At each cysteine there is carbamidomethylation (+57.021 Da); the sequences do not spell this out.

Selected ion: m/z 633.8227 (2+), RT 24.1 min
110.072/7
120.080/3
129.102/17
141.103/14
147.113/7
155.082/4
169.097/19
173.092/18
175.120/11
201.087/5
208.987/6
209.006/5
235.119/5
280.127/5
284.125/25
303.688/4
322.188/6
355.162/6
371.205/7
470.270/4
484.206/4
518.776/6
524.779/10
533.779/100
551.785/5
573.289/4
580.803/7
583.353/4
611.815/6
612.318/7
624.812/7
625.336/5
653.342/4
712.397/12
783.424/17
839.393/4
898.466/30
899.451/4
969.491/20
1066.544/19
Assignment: EAPADAEIVSHK
Match probability: 99%
Modifications: none
Elemental formula: C54H87N15O20
Monoisotopic mass: 1265.6252 Da
Mass error: +4.5 ppm
Cleavages seen: 9 of 11
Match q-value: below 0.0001
Measured neutral mass: 1265.631 Da
Labelled peaks:
110.072/7 (H immonium)
120.080/3 (unassigned)
129.102/17 (y(1)-H2O)
141.103/14 (int AP-CO)
147.113/7 (y(1))
155.082/4 (unassigned)
169.097/19 (int AP)
173.092/18 (a(2))
175.120/11 (unassigned)
201.087/5 (b(2))
208.987/6 (unassigned)
209.006/5 (unassigned)
235.119/5 (unassigned)
280.127/5 (b(3)-H2O)
284.125/25 (int PAD)
303.688/4 (unassigned)
322.188/6 (unassigned)
355.162/6 (int APAD)
371.205/7 (y(3))
470.270/4 (y(4))
484.206/4 (b(5))
518.776/6 (unassigned)
524.779/10 (y(10)-H2O^2)
533.779/100 (y(10)^2)
551.785/5 (unassigned)
573.289/4 (unassigned)
580.803/7 (unassigned)
583.353/4 (y(5))
611.815/6 (unassigned)
612.318/7 (unassigned)
624.812/7 (p-H2O^2)
625.336/5 (unassigned)
653.342/4 (unassigned)
712.397/12 (y(6))
783.424/17 (y(7))
839.393/4 (unassigned)
898.466/30 (y(8))
899.451/4 (unassigned)
969.491/20 (y(9))
1066.544/19 (y(10))

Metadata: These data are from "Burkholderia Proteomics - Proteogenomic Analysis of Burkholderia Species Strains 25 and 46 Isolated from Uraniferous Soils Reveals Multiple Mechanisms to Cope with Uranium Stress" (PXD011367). Source species: Burkholderia sp. H5.7(2011). Conditions of this sample: strain: SRS-46; genome: SAMN08567954; material: cells; treatment: uranyl nitrate; dose: 1000 µM uranium; time: 1 day; medium: 4 M medium with 0.04% yeast extract. The enzyme used for digestion was trypsin. The instrument in this experiment was Q Exactive.